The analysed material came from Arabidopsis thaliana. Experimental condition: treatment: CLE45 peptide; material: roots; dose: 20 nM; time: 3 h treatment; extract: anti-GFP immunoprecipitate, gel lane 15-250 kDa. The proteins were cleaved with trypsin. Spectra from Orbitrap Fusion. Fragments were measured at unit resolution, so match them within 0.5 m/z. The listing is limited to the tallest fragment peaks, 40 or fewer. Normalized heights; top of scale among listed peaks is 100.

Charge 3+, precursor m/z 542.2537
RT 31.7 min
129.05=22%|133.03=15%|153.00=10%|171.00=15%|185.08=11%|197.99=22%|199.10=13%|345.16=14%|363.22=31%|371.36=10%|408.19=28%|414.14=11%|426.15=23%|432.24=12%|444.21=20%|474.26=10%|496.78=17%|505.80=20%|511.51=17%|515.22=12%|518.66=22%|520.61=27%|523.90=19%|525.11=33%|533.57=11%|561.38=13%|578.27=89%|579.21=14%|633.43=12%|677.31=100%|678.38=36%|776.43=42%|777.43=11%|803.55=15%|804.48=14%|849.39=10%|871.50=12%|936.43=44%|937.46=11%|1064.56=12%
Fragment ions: [(363.22, "y3"), (578.27, "y5"), (677.31, "y6"), (776.43, "y7"), (936.43, "y8"), (1064.56, "y9"), (849.39, "b8"), (129.05, "y1-H2O"), (474.26, "y4-NH3"), (444.21, "b5-H2O"), (515.22, "b10-H2O^2+"), (345.16, "b7^2+ or y3-H2O"), (579.21, "y5 isotope"), (678.38, "y6 isotope"), (777.43, "y7 isotope"), (937.46, "y8 isotope")]
Peptide matches:
1. ESGSTVQC(+57.02)VVSQSEK, 0.90
Chemical formula: C64H109N19O28S
Monoisotopic mass: 1623.7410 Da
Error: -1.1 ppm
Share of listed intensity explained: 54%
Bonds covered: 6 of 14
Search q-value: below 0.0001
Precursor neutral mass: 1623.739 Da
Stretches of unproven order: E1-V6, S11-Q12, S13-K15